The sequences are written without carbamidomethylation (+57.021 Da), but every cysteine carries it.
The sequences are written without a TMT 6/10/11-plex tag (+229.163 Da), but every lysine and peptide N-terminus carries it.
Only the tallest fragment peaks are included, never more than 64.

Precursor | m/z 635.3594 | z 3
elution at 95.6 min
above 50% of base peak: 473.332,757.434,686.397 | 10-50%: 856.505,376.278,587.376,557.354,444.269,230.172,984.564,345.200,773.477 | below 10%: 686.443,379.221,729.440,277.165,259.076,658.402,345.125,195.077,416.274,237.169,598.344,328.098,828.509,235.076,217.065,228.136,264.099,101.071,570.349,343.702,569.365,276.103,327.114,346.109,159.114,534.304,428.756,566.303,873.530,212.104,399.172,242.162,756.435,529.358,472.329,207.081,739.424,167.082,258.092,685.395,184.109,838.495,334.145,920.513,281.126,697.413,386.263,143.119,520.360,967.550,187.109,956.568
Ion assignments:
376.28 y1+
473.33 y2+
237.17 y2++
587.38 y3+
686.44 y4+
773.48 y5+
920.51 y6+
345.20 b1+
444.27 b2+
557.35 b3+
686.40 b4+
757.43 b5+
856.51 b6+
984.56 b7+
569.37 y3-H2O+
570.35 y3-NH3+
739.42 b5-H2O+
838.50 b6-H2O+
416.27 a2+
529.36 a3+
658.40 a4+
729.44 a5+
828.51 a6+
956.57 a7+
159.11 internal-SV-CO
184.11 internal-NP-CO
187.11 internal-SV
207.08 internal-M[+15.9949]S-CO
212.10 internal-NP
217.07 internal-M[+15.9949]S-H2O
228.14 internal-VQ
235.08 internal-M[+15.9949]S
276.10 internal-QM[+15.9949]
334.15 internal-M[+15.9949]SV
101.07 Q immonium
230.17 tag ion
Peptide candidates:
#1 DVLEAVQM[+15.9949]SVNPK (confidence 99%)
Modifications: oxidation on M8
Monoisotopic mass: 1903.0490 Da
Share of listed intensity explained: 85%
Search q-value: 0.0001
Source protein: Flotillin-like protein FloA (floA, B8FYJ9)
Protein positions: 121-133
Organism: Desulfitobacterium hafniense

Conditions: Organism of origin: Desulfitobacterium hafniense DCB-2. Recorded for this sample: strain: DCB-2; material: cells; extract: OFF-Gel peptide fraction; fraction: 01. Cleaved with trypsin. Data were collected with HCD fragmentation on Orbitrap Fusion Lumos.